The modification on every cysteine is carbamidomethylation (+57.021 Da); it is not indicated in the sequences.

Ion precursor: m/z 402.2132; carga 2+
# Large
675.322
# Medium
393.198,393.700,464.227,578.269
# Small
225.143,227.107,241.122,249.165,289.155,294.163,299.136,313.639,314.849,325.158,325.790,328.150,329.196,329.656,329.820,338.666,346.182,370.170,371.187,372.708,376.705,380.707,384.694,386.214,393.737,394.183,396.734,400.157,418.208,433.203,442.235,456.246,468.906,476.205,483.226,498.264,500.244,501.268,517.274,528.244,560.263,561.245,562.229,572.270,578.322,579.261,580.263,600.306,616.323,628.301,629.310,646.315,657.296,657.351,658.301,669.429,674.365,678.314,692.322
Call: KPNSAMR
ID confidence: 0.98
Could also be: none in contention
Calculated monoisotopic mass: 802.4120 Da | Cleavages seen: 5 of 6 | Neutral mass: 802.412 Da | Order taken from the database: S4-A5
Ion assignments: {"y4+": 464.227, "y5+": 578.269, "y6+": 675.322, "b5+": 498.264, "b6+": 629.310, "y5-H2O+": 560.263, "y5-NH3+": 561.245, "y6-NH3+": 658.301, "b5-NH3++": 241.122, "parent-NH3++": 393.700, "int(PNS)": 299.136, "int(PNSA)": 370.170}

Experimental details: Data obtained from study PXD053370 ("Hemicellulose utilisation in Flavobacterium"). Organism of origin: Flavobacterium sp. F52. Experimental condition: strain: DSM2064 (UW101); material: whole cells; medium: minimal A medium with glucose. The peptides result from digestion with trypsin. Which instrument? Orbitrap Fusion.